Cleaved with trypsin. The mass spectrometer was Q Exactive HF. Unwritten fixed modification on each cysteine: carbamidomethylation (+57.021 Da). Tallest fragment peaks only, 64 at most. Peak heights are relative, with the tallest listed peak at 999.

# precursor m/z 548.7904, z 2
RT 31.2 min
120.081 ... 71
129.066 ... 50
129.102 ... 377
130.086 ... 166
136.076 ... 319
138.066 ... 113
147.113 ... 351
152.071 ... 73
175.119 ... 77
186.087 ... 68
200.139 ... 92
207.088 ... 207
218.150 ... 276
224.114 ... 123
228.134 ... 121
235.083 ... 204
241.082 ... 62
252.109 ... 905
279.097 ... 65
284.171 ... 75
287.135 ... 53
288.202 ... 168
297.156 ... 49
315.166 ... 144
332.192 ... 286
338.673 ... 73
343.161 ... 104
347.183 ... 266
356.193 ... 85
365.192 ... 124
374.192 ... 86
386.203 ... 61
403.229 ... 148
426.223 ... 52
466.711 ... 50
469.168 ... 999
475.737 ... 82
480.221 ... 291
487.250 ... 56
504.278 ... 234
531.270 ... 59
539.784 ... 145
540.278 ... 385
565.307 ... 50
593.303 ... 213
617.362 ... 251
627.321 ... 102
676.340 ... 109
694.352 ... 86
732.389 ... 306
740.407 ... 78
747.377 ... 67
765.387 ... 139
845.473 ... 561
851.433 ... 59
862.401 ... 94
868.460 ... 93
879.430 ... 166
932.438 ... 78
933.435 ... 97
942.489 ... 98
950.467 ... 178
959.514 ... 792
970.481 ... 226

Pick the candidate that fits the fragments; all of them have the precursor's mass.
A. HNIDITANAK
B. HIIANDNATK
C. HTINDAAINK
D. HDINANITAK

Which one? A, HNIDITANAK. For the b and y ions, the match counts are 19 for A, 4 for B, 4 for C and 8 for D.

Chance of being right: 99%
Annotated peaks: 252.109 [b2] | 959.514 [y9] | 845.473 [y8] | 540.278 [precursor-17(2+)] | 129.102 [y1-18] | 147.113 [y1] | 732.389 [y7] | 480.221 [b4] | 332.192 [y3] | 218.150 [y2] | 347.183 [b3-18] | 617.362 [y6] | 504.278 [y5] | 593.303 [b5] | 235.083 [b2-17] | 950.467 [b9] | 879.430 [b8] | 130.086 [y1-17] | 403.229 [y4] | 539.784 [precursor-18(2+)] | 315.166 [y3-17] | 765.387 [b7] | 365.192 [b3] | 224.114 [a2] | 228.134 [int. NI] | 676.340 [b6-18] | 343.161 [int. NID] | 942.489 [y9-17] | 933.435 [b9-17] | 862.401 [b8-17] | 200.139 [y2-18] | 374.192 [b7-18(2+)] | 694.352 [b6] | 475.737 [b9(2+)] | 338.673 [b6-18(2+)] | 186.087 [int. AN] | 747.377 [b7-18] | 386.203 [y4-17] | 851.433 [a8] | 487.250 [y5-17] | 287.135 [int. TAN] | 565.307 [a5] | 297.156 [b5(2+)]